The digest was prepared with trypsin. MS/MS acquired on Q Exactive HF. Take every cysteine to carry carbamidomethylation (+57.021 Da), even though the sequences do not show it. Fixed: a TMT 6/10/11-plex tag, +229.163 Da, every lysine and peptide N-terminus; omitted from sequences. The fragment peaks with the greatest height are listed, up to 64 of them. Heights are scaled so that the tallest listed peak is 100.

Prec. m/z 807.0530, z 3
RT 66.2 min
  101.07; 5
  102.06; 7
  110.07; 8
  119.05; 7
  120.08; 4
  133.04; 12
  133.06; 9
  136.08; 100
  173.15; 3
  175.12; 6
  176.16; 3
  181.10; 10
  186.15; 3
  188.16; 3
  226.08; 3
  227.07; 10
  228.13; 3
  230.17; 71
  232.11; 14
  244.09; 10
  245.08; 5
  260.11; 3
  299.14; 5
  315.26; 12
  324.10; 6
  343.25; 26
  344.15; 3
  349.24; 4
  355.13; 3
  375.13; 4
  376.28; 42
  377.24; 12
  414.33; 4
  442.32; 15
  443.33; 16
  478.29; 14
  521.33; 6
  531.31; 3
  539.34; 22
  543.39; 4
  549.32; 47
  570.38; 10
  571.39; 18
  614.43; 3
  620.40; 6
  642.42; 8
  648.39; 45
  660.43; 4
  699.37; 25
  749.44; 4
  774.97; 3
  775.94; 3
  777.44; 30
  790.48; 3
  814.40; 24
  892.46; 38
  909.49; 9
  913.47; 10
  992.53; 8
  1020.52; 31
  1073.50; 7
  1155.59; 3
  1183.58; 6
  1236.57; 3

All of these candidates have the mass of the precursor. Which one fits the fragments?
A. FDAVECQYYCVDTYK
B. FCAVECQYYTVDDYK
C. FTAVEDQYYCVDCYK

Choose C, FTAVEDQYYCVDCYK.

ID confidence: confident
Peaks accounted for: 101.07 = Imm-Q | 102.06 = Imm-E | 120.08 = Imm-F | 133.04 = Imm-C(cam) | 136.08 = Imm-Y | 227.07 = internal ED-H2O | 230.17 = whole tag | 232.11 = internal CV-CO | 244.09 = internal DQ | 245.08 = internal ED | 260.11 = internal CV | 324.10 = internal YC | 344.15 = internal VED | 349.24 = a1 | 375.13 = internal CVD | 376.28 = y1 | 377.24 = b1 | 478.29 = b2 | 521.33 = a3 | 531.31 = b3-H2O | 539.34 = y2 | 549.32 = b3 | 620.40 = a4 | 648.39 = b4 | 699.37 = y3 | 749.44 = a5 | 777.44 = b5 | 814.40 = y4 | 892.46 = b6 | 913.47 = y5 | 992.53 = a7 | 1020.52 = b7 | 1073.50 = y6 | 1155.59 = a8 | 1183.58 = b8 | 1236.57 = y7